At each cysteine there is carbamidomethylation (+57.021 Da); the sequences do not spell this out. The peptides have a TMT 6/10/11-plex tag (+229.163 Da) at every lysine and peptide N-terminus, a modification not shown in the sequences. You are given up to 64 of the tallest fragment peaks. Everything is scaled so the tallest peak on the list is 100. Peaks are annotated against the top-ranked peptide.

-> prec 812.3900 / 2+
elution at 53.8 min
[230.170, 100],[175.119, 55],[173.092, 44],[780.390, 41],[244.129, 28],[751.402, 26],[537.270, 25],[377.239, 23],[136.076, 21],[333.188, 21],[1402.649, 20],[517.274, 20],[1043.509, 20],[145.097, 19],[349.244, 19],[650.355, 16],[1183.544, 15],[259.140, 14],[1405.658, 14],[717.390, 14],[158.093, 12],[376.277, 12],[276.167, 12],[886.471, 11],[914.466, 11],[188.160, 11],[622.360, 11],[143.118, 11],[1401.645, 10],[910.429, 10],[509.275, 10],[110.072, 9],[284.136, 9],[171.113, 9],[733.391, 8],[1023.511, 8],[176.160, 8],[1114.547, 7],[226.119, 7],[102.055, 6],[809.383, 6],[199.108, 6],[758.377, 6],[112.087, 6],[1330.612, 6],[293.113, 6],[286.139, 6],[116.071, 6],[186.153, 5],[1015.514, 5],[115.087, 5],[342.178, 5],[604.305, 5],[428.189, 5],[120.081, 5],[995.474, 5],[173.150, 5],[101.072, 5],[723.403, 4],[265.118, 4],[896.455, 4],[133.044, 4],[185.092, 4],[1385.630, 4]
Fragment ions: Imm-E 102.06; Imm-R-NH3 112.09; Imm-F 120.08; Imm-C(cam) 133.04; Imm-Y 136.08; y1-NH3 158.09; y1 175.12; intact tag 230.17; y2-NH3 259.14; y2 276.17; a1 349.24; b1 377.24; y7-H2O²⁺ 428.19; a2 509.28; y5-CH4SO 517.27; b2 537.27; a3 622.36; b3 650.36; a4 723.40; b4-H2O 733.39; b4 751.40; prec-CH4SO²⁺ 780.39; y7-CH4SO 809.38; a5 886.47; b5-H2O 896.46; y8-CH4SO 910.43; b5 914.47; a6 1015.51; y9-CH4SO 1023.51; b6 1043.51; b7 1114.55; y10-CH4SO 1183.54; b9-H2O 1330.61
Sequences that fit:
  FCLTYEASM[+15.9949]TR | 0.99
Mods: oxidation on M9 | Chemical formula: C67[13C]4H111N16[15N]O22S2 | Monoisotopic mass: 1622.7636 Da | Precursor mass error: +1.2 ppm | Share of listed intensity explained: 63% | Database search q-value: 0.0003

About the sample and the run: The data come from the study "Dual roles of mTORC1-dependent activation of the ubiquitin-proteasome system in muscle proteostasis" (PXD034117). The sample under study is from Mus musculus. Recorded for this sample: material: skeletal muscle. The digesting enzyme was trypsin. Spectrometer: Q Exactive HF.